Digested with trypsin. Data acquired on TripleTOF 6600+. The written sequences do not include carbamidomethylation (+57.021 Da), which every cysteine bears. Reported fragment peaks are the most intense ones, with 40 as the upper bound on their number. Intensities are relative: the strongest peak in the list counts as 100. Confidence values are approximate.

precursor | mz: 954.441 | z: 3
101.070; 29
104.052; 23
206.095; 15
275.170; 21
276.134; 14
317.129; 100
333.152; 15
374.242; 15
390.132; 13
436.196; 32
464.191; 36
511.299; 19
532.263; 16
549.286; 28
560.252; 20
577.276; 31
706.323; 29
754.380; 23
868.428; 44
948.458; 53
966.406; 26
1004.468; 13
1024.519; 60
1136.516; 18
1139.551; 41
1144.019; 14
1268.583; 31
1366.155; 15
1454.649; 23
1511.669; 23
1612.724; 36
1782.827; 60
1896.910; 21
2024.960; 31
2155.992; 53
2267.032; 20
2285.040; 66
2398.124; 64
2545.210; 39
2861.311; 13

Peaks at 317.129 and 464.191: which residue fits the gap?
Observed difference: 147.062. Matching residue: phenylalanine (F). Residue mass: 147.068.

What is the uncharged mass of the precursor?
Applying (m/z − 1.00728) × 3 yields 2860.301 Da.

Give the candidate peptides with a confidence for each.
- MGQFLEMEIGITGGEEDGVNNEHVQK (very strong)

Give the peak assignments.
275.17 → y_2
374.24 → y_3
511.30 → y_4
754.38 → y_6
868.43 → y_7
1024.52 → y_9
1139.55 → y_10
1268.58 → y_11
1454.65 → y_13
1511.67 → y_14
1612.72 → y_15
1782.83 → y_17
948.46 → y_18^2+
2024.96 → y_19
2155.99 → y_20
2285.04 → y_21
2398.12 → y_22
2545.21 → y_23
317.13 → b_3
464.19 → b_4
577.28 → b_5
706.32 → b_6
966.41 → b_8
1136.52 → b_10
1004.47 → y_19-17^2+
2267.03 → y_21-18
560.25 → b_5-17
549.29 → a_5
2861.31 → p
276.13 → QF internal
390.13 → EME internal
101.07 → immonium Q
104.05 → immonium M

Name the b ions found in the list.
b3, b4, b5, b6, b8 and b10.

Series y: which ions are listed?
y2, y3, y4, y6, y7, y9, y10, y11, y13, y14, y15, y17, y18, y19, y20, y21, y22 and y23.

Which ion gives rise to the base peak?
That's b_3 at m/z 317.129, in other words the first 3 residues (MGQ), charge 1+.

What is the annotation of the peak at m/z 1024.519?
The peak at m/z 1024.519 is y_9: the last 9 residues (GVNNEHVQK), charge 1+.